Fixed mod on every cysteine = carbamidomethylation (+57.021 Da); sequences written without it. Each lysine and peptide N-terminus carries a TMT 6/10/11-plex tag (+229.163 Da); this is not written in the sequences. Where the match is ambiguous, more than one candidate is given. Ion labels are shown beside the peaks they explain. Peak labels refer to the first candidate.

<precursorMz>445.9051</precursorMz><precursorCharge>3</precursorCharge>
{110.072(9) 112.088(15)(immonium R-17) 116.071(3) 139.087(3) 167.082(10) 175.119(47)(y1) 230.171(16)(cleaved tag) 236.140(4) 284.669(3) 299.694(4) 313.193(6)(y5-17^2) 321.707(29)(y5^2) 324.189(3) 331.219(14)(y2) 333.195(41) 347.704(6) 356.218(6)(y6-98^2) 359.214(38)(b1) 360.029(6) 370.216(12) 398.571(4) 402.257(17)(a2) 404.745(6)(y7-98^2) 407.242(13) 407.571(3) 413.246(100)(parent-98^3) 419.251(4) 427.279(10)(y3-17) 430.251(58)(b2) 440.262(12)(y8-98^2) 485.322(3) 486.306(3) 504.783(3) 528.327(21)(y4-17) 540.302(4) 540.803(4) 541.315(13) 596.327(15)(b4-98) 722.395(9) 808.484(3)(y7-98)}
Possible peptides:
1) EAPS(ph)PTLRR: 99%
Formula: C51[13C]4H96N16[15N]O19P; Monoisotopic mass: 1334.6911 Da; Error: +1.8 ppm; Intensity explained: 71%; Backbone bonds with an ion: 5 of 8; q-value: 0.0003; Species: Mus musculus; Observed mass: 1334.693 Da

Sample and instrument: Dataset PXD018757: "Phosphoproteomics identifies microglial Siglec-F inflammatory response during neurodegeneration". Organism of origin: Mus musculus. Experimental condition: method: TMT labelled, phosphopeptide enrichment, LC-MS/MS. Proteins were digested with trypsin. The spectra were recorded with HCD fragmentation.